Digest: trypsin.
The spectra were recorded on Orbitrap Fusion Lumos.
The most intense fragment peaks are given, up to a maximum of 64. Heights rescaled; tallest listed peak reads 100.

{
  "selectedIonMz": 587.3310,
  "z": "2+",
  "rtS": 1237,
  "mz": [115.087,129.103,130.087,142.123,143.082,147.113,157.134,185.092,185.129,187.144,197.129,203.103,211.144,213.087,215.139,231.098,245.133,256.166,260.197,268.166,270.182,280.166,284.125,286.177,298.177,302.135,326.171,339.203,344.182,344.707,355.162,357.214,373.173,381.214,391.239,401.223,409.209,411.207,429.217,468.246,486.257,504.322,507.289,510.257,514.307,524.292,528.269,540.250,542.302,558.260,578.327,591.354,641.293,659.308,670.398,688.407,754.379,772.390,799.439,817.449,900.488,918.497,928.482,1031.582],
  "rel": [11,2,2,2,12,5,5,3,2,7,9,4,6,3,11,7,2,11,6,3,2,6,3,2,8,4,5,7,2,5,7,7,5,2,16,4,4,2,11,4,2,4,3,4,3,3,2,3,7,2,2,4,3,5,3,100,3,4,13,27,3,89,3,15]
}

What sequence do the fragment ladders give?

Precursor: m/z 587.3310; charge: 2+; neutral mass: 1172.647 Da.

For the y series, read from the C-terminus and start from water plus a proton (19.018):
y1 147.113: +128.095 = K
y2 260.197: +113.084 = L/I
y3 391.239: +131.042 = M
y4 504.322: +113.083 = L/I
y5 591.354: +87.032 = S
y6 688.407: +97.053 = P
y7 817.449: +129.042 = E
y8 918.497: +101.048 = T
y9 1031.582: +113.085 = L/I
Final y -> MH+: 142.07 = a gap consistent with A + A

b ladder from the N-terminus, baseline proton = 1.007:
b2 143.082: +142.075 = a gap consistent with A + A
b3 256.166: +113.084 = L/I
b4 357.214: +101.048 = T
b5 486.257: +129.043 = E

Partial sequence: [gap 142.075]LTEPSLMLK. Leu and Ile weigh the same, so both are written L.

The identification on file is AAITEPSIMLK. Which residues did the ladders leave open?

142.075: AA, 142.074 by calculation
Peptide mass: 1172.647 Da (calculated).

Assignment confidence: 0.99
Fragment annotation:
a2: 115.087
y1-18: 129.103
y1-17: 130.087
b2: 143.082
y1: 147.113
internal AI-28: 157.134
internal PS: 185.092
internal AI: 185.129
internal IT-28: 187.144
internal IT-18: 197.129
internal TE-28: 203.103
internal TE-18: 213.087
internal IT: 215.139
internal TE: 231.098
internal IM: 245.133
b3: 256.166
y2: 260.197
internal AIT-18: 268.166
internal PSI-18: 280.166
internal AIT: 286.177
internal PSI: 298.177
internal ITE-18: 326.171
b4-18: 339.203
internal ITE: 344.182
y6(2+): 344.707
b4: 357.214
y3: 391.239
internal PSIM: 429.217
b5-18: 468.246
b5: 486.257
y4: 504.322
y9-18(2+): 507.289
internal PSIML: 542.302
prec-18(2+): 578.327
y5: 591.354
y6-18: 670.398
y6: 688.407
y7-18: 799.439
y7: 817.449
y8-18: 900.488
y8: 918.497
y9: 1031.582